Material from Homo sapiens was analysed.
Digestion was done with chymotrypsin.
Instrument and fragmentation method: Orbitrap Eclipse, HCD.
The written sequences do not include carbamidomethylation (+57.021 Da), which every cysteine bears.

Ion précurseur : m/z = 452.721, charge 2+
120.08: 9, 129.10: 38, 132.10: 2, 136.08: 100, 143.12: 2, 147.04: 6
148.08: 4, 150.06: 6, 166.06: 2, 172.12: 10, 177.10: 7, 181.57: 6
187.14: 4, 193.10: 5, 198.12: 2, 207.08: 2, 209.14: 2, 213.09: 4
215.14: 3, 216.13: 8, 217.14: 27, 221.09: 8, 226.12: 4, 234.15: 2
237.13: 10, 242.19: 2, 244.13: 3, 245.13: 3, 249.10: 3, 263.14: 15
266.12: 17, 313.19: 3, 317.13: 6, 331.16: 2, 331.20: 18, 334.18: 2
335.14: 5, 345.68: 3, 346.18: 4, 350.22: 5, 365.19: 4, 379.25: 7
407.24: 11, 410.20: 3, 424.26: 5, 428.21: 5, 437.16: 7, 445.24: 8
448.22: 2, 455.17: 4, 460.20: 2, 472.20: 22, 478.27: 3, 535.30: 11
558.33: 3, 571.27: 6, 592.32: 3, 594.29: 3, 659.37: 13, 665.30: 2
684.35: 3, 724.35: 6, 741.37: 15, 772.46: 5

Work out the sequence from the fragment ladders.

Neutral precursor mass: 903.427 Da, from m/z 452.721 at charge 2+.

From the C-terminus, the y series, with water plus one proton (19.018) as its origin:
y1 150.06: +131.04 = M
y2 207.08: +57.02 = G
y3 335.14: +128.06 = Q
y4 472.20: +137.06 = H
y5 571.27: +99.07 = V
y6 684.35: +113.08 = L/I
y7 741.37: +57.02 = G
Taking the last y ion from MH+ leaves 163.06 = Y

b-ion ladder, read starting at the N-terminus, from a single proton (1.007):
b2 221.09: +220.08 = maybe G + Y; order not shown
b3 334.18: +113.09 = L/I

We match the spectrum to YGLVHQGM, calculated mass 903.427 Da. The masses do not tell L from I, so that choice is not read from the ladders.

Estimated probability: 99%
Matched peaks: 136.08 [immonium Y], 150.06 [y1], 193.10 [a2], 207.08 [y2], 221.09 [b2], 317.13 [y3-H2O], 334.18 [b3], 335.14 [y3], 350.22 [internal LVH], 365.19 [internal VHQ], 407.24 [internal GLVH], 455.17 [y4-NH3], 472.20 [y4], 571.27 [y5], 684.35 [y6], 724.35 [y7-NH3], 741.37 [y7]